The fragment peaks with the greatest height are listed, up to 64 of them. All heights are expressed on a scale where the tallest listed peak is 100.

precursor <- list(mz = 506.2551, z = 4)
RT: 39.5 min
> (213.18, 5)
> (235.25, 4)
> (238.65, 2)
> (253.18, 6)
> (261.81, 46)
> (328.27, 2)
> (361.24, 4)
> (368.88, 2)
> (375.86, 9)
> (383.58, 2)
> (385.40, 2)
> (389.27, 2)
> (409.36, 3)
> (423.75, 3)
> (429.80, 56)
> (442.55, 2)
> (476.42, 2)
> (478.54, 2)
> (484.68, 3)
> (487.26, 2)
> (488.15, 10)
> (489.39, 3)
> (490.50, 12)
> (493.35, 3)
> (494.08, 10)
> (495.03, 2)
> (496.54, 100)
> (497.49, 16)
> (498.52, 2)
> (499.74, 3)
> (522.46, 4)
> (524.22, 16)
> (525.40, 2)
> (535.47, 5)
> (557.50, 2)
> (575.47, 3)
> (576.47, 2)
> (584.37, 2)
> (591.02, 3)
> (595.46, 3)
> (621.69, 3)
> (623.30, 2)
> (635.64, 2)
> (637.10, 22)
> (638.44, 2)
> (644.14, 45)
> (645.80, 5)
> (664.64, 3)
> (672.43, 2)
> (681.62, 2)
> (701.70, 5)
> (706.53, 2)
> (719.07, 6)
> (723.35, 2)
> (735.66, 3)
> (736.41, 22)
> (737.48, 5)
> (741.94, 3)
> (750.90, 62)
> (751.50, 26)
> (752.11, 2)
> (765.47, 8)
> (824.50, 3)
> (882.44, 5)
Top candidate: RGM[+15.9949]YPDPARPDIDLRPH - 99%
PTMs: oxidation on M3; Monoisotopic mass: 2020.9901 Da; Share of listed intensity explained: 50%; Cleavages seen: 8 of 16; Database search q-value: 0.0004; Neutral mass: 2020.991 Da
Identified fragments: [(253.18, "y2+"), (261.81, "y4++"), (361.24, "b3+"), (375.86, "y6++"), (409.36, "y3+"), (429.80, "y11+++"), (522.46, "y4+"), (524.22, "b4+"), (525.40, "b4+ iso1"), (595.46, "y10++"), (637.10, "b11++"), (644.14, "y11++"), (736.41, "b6+"), (737.48, "b6+ iso1"), (750.90, "b13++")]

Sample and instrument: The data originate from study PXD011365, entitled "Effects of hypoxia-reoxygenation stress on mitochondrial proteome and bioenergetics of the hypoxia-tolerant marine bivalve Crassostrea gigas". The specimen is from Magallana gigas. Sample conditions: material: gill mitochondria. Digested with trypsin. Dissociation method: CID. Fragment masses are of low resolution, good to about 0.5 m/z.